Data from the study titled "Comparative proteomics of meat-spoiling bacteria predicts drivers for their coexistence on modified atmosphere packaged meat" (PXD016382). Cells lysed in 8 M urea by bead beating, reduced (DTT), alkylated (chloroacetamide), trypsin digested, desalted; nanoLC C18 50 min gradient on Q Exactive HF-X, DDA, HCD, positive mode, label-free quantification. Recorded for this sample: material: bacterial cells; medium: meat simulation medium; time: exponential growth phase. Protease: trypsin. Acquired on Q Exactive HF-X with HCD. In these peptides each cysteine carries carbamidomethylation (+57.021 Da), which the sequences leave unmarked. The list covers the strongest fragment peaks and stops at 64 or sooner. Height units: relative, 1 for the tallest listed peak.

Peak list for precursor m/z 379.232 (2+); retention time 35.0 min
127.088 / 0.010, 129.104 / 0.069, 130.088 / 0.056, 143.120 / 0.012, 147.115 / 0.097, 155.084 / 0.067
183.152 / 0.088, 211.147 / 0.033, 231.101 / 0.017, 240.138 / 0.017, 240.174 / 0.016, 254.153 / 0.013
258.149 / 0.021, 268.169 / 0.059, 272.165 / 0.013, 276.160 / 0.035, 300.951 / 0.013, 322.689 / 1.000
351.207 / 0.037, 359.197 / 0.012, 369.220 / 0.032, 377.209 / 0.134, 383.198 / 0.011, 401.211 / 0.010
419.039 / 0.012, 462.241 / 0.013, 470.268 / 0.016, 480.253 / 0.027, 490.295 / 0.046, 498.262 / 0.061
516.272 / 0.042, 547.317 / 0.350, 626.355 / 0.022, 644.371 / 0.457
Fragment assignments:
- 127.088: int(PG-CO)
- 129.104: y1-H2O
- 130.088: y1-NH3
- 147.115: y1
- 155.084: int(PG)
- 183.152: a2
- 211.147: b2
- 231.101: int(TE)
- 240.174: a3
- 254.153: int(GIT-H2O)
- 258.149: y2-H2O
- 268.169: b3
- 272.165: int(GIT)
- 276.160: y2
- 322.689: y6^2+
- 359.197: y3-H2O
- 369.220: int(PGIT)
- 377.209: y3
- 401.211: int(GITE)
- 490.295: y4
- 498.262: int(PGITE)
- 547.317: y5
- 626.355: y6-H2O
- 644.371: y6
Rank 1: LPGITEK
Certainty: near certain, 99%
Mods: none
Formula: C34H60N8O11
Bonds covered: 6 of 6
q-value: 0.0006
Order taken from the database: none